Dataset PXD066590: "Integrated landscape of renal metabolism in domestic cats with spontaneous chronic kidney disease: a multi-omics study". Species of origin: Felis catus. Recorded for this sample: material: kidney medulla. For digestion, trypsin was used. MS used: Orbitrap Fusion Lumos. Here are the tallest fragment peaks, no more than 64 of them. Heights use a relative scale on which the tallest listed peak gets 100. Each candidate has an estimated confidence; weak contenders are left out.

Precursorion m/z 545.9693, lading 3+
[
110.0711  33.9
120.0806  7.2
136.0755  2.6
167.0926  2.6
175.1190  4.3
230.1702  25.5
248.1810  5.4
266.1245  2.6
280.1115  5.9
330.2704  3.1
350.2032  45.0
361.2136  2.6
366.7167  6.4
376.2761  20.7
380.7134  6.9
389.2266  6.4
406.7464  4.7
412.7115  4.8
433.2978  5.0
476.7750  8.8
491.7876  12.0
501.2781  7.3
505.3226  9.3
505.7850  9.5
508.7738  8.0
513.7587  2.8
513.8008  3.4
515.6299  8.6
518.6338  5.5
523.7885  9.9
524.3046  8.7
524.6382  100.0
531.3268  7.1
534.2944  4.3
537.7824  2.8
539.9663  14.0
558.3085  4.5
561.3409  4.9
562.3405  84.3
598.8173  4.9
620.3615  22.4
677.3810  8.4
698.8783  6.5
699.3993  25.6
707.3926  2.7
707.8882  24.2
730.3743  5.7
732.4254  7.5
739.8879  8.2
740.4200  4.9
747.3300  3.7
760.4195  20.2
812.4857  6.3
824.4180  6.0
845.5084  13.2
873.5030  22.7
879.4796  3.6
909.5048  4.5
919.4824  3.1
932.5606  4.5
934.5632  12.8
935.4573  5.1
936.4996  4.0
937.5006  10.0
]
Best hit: FK[+229.1629]DGM[+15.9949]LHGEK[+229.1629] - very high, 99%
Modifications: a TMT 6/10/11-plex tag on K2, oxidation on M5 and a TMT 6/10/11-plex tag on K10; Error: +0.3 ppm; Share of listed intensity explained: 66%; Protein: Beta-2-glycoprotein 1 (APOH, A0ABI7X0V5); Observed mass: 1634.886 Da; Residues the ladder does not order: F1-D3
Fragment matches: 110.07 (imm H) | 120.08 (imm F) | 230.17 (whole tag) | 350.20 (y4(2+)) | 376.28 (y1) | 406.75 (y5(2+)) | 412.71 (b5(2+)) | 476.78 (y7-CH4SO(2+)) | 505.32 (y2) | 508.77 (y7(2+)) | 524.64 (p-CH4SO(3+)) | 537.78 (b7(2+)) | 539.97 (p-H2O(3+)) | 562.34 (y3) | 620.36 (b3) | 677.38 (b4) | 699.40 (y4) | 760.42 (b5-CH4SO) | 812.49 (y5) | 824.42 (b5) | 873.50 (b6-CH4SO) | 909.50 (a6) | 937.50 (b6)